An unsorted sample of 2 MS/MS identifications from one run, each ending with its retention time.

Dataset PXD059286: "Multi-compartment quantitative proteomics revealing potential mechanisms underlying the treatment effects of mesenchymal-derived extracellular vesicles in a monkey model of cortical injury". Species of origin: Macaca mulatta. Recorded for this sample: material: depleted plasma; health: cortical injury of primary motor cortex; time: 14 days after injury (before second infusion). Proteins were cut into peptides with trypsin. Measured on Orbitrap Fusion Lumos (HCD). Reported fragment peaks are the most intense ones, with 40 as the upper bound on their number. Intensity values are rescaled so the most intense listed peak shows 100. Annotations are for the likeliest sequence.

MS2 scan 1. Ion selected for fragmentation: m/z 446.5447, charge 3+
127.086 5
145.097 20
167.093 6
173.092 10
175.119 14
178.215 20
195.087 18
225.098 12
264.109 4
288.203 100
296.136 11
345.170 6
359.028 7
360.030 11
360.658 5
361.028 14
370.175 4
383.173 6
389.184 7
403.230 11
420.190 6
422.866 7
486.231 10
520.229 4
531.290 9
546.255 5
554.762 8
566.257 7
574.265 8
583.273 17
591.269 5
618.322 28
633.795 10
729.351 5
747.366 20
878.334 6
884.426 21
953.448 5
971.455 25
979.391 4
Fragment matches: y1+ +R = 175.119, y2+ +L = 288.203, y3+ +D = 403.230, y4+ +Q = 531.290, y5+ +S = 618.322, y6+ +E = 747.366, y7+ +H = 884.426, y8+ +S = 971.455, y8++ = 486.231, y9++ +H = 554.762, y9+++ = 370.175, y10++ +G = 583.273, y10+++ = 389.184, y11++ +T = 633.795, y11+++ = 422.866, b2+ +AT = 173.092, b6+ = 591.269, b6++ = 296.136, b7++ +E = 360.658, y6-H2O+ = 729.351, y8-H2O+ = 953.448, y10-H2O++ = 574.265, a2+ = 145.097, int GH-CO = 167.093, int GH = 195.087, int HS = 225.098
First choice: ATGHSHESQDLR
ID confidence: 99%
Retention time: 23.3 min

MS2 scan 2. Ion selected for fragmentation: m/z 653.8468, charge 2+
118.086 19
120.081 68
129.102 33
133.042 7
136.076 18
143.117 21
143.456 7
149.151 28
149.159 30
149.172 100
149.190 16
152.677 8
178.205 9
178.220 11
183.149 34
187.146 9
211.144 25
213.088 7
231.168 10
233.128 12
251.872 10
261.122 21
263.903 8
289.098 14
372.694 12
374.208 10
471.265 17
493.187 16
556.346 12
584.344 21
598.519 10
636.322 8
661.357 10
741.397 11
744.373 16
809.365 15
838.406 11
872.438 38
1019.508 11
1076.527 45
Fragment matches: y1+ +V = 118.086, y2+ +I = 231.168, b2+ +PL = 211.144, b4+ +PY = 471.265, b5+ +I = 584.344, b6+ +C[+57.0215] = 744.373, b7+ +Q = 872.438, b8+ +F = 1019.508, b9+ +G = 1076.527, a2+ = 183.149, a5+ = 556.346, int PY-CO = 233.128, int PY = 261.122, int C[+57.0215]Q = 289.098, int LPY = 374.208, int C[+57.0215]QFG = 493.187, int PYIC[+57.0215]QF = 809.365, imm. F = 120.081, imm. C(cam) = 133.042, imm. Y = 136.076
First choice: PLPYIC[+57.0215]QFGIV
ID confidence: 99%
Retention time: 144.0 min